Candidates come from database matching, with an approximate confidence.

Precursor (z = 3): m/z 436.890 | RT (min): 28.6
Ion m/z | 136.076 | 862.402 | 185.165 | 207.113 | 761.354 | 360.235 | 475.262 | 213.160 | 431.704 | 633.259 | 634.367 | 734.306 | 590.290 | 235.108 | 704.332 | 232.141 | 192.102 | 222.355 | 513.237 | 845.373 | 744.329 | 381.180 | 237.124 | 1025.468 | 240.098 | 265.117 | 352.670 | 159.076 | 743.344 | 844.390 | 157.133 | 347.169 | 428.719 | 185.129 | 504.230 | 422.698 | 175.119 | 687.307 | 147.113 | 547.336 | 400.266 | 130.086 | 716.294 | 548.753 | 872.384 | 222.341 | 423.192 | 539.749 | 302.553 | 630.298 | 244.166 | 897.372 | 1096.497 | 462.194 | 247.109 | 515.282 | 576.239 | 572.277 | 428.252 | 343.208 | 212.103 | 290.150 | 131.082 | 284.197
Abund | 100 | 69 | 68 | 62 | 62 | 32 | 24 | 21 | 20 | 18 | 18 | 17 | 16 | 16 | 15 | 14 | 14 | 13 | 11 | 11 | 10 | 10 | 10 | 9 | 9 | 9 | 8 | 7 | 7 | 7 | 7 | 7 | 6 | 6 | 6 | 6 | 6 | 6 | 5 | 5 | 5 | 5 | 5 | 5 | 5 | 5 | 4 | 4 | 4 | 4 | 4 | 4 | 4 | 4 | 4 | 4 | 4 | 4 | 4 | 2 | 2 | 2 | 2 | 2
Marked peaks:
147.11 → y1 +K
360.24 → y3 +GR
475.26 → y4 +D
590.29 → y5 +D
704.33 → y6 +N
352.67 → y6^2
761.35 → y7 +G
381.18 → y7^2
862.40 → y8 +T
431.70 → y8^2
1025.47 → y9 +Y
513.24 → y9^2
1096.50 → y10 +A
548.75 → y10^2
213.16 → b2 +VL
284.20 → b3 +A
130.09 → y1-17
343.21 → y3-17
572.28 → y5-18
687.31 → y6-17
743.34 → y7-18
744.33 → y7-17
844.39 → y8-18
845.37 → y8-17
422.70 → y8-18^2
423.19 → y8-17^2
504.23 → y9-18^2
539.75 → y10-18^2
185.17 → a2
131.08 → internal TG-28
157.13 → internal LA-28
159.08 → internal TG
185.13 → internal LA
207.11 → internal AY-28
235.11 → internal AY
237.12 → internal YT-28
247.11 → internal YT-18
265.12 → internal YT
136.08 → Y immonium
Plausible peptides:
1) VLAYTGNDDGRK (prob. 99%)
Calculated mass: 1307.6470 Da
Share of listed intensity explained: 79%

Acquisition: The material is from Cajanus cajan. Sample conditions: material: leaf. The proteins had been digested by trypsin. Mass spectrometer used: Q Exactive HF.